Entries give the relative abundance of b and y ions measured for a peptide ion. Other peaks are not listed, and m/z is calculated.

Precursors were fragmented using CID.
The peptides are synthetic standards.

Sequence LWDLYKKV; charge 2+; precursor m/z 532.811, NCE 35
246.181	27	y(2)+
300.171	45	b(2)+
374.276	9	y(3)+
383.229	4	y(6)++
415.198	42	b(3)+
474.271	62	b(7)++
476.269	50	y(7)++
537.340	2	y(4)+
650.424	22	y(5)+
691.345	13	b(5)+
765.451	100	y(6)+
819.440	27	b(6)+
947.535	13	b(7)+
951.530	9	y(7)+

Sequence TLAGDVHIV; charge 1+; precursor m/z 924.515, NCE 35
368.229	8	y(3)+
467.298	4	y(4)+
557.293	2	b(6)+
639.346	2	y(6)+
694.352	34	b(7)+
710.383	6	y(7)+
807.436	100	b(8)+

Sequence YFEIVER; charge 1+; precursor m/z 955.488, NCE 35
304.162	5	y(2)+
311.139	19	b(2)+
403.230	4	y(3)+
440.182	47	b(3)+
516.314	100	y(4)+
553.266	23	b(4)+
645.357	11	y(5)+
652.334	10	b(5)+
781.377	4	b(6)+
792.425	9	y(6)+

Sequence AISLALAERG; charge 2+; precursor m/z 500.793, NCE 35
185.128	5	b(2)+
232.140	5	y(2)+
272.160	3	b(3)+
361.183	19	y(3)+
385.245	4	b(4)+
408.732	5	y(8)++
432.220	30	y(4)+
456.282	22	b(5)+
463.277	100	b(9)++
465.274	6	y(9)++
545.304	29	y(5)+
569.366	21	b(6)+
616.341	21	y(6)+
640.403	14	b(7)+
729.425	5	y(7)+
769.445	6	b(8)+
816.457	29	y(8)+

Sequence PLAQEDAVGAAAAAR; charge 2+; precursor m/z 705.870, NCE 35
211.144	6	b(2)+
246.156	4	y(2)+
282.181	6	b(3)+
294.167	2	y(7)++
317.193	6	y(3)+
388.230	12	y(4)+
410.240	12	b(4)+
459.267	18	y(5)+
501.254	1	y(11)++
530.305	13	y(6)+
539.282	16	b(5)+
565.283	3	y(12)++
587.326	100	y(7)+
600.802	9	y(13)++
654.309	29	b(6)+
657.344	5	y(14)++
686.394	35	y(8)+
725.346	12	b(7)+
757.432	33	y(9)+
824.415	28	b(8)+
872.458	47	y(10)+
881.436	5	b(9)+
952.473	7	b(10)+
1001.501	44	y(11)+
1023.511	10	b(11)+
1094.548	6	b(12)+
1129.560	24	y(12)+
1165.585	3	b(13)+
1200.597	49	y(13)+
1236.622	4	b(14)+
1313.681	2	y(14)+

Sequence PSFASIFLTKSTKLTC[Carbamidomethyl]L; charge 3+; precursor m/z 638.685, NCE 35
185.092	2	b(2)+
292.133	5	y(2)+
332.160	4	b(3)+
368.207	5	y(6)++
393.180	5	y(3)+
403.198	5	b(4)+
475.771	5	y(8)++
490.230	9	b(5)+
506.264	7	y(4)+
526.294	11	y(9)++
546.808	5	b(10)++
582.836	20	y(10)++
590.324	16	b(11)++
603.314	21	b(6)+
656.371	12	y(11)++
712.913	11	y(12)++
735.407	11	y(6)+
750.382	12	b(7)+
756.429	36	y(13)++
761.437	11	b(14)++
791.947	18	y(14)++
811.961	7	b(15)++
822.439	20	y(7)+
863.466	12	b(8)+
865.482	100	y(15)++
891.977	52	b(16)++
908.997	73	y(16)++
950.534	5	y(8)+
964.514	4	b(9)+
1051.582	7	y(9)+
1311.734	2	y(11)+

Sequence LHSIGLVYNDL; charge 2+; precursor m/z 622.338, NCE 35
247.129	6	y(2)+
251.150	3	b(2)+
338.182	2	b(3)+
361.172	12	y(3)+
442.255	4	b(8)++
451.266	4	b(4)+
499.277	14	b(9)++
508.288	8	b(5)+
524.235	58	y(4)+
556.790	72	b(10)++
565.796	6	y(10)++
720.440	100	b(7)+
736.388	2	y(6)+
793.409	7	y(7)+
883.504	31	b(8)+
906.493	2	y(8)+
993.525	3	y(9)+
997.547	19	b(9)+
1112.573	7	b(10)+

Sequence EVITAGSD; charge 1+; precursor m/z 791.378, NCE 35
229.118	3	b(2)+
278.098	8	y(3)+
342.202	6	b(3)+
349.135	9	y(4)+
443.250	31	b(4)+
450.183	100	y(5)+
514.287	63	b(5)+
563.267	47	y(6)+
571.309	49	b(6)+
658.341	88	b(7)+

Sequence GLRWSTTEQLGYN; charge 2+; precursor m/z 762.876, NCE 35
296.124	6	y(2)+
327.214	5	b(3)+
353.146	8	y(3)+
401.714	2	b(7)++
466.230	11	y(4)+
513.293	5	b(4)+
530.265	2	b(9)++
586.807	9	b(10)++
594.288	11	y(5)+
600.325	10	b(5)+
615.317	17	b(11)++
677.823	3	y(11)++
696.849	100	b(12)++
701.373	9	b(6)+
723.331	9	y(6)+
734.365	13	y(12)++
802.421	12	b(7)+
824.378	5	y(7)+
925.426	5	y(8)+
931.463	18	b(8)+
1012.458	3	y(9)+
1059.522	26	b(9)+
1172.606	47	b(10)+
1198.537	6	y(10)+
1229.627	18	b(11)+
1392.691	3	b(12)+